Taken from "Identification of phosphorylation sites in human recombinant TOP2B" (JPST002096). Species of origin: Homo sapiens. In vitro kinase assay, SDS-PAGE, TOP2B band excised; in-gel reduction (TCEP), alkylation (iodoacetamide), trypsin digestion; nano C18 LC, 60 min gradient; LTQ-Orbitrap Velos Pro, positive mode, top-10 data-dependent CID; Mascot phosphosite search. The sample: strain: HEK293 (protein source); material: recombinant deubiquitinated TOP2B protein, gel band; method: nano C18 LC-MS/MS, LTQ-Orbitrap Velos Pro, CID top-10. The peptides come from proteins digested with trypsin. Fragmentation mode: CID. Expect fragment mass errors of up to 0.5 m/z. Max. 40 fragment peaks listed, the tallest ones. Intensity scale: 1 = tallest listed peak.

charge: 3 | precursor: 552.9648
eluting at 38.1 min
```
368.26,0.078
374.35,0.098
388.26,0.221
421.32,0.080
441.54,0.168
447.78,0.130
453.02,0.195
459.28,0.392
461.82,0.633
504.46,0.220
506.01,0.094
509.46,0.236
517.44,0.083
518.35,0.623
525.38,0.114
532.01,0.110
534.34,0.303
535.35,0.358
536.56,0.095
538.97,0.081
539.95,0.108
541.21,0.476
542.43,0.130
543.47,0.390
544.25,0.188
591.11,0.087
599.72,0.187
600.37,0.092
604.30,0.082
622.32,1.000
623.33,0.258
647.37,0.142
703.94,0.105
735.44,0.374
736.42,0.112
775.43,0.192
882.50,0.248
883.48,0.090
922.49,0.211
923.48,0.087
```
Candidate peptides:
- LHGLPEQFLYGTAT[Dehydrated]K [tentative, 45%]
- LHGLPEQFLYGT[Dehydrated]ATK [tentative, 40%]
Positional isomers that this scan does not fully resolve.
Protein match: DNA topoisomerase 2-beta (TOP2B, Q02880)
What each peak is (best match):
mz,ion
368.26,y7 2+
388.26,b7 2+
421.32,b4
459.28,y5
461.82,b8 2+
506.01,y9 2+
509.46,b9-H2O 2+ or y14-H2O 3+
518.35,b5 or b9 2+
604.30,y6-H2O
622.32,y6
623.33,y6 isotope
647.37,b6
703.94,y13 2+
735.44,y7
736.42,y7 isotope
775.43,b7
882.50,y8
883.48,y8 isotope
922.49,b8
923.48,b8 isotope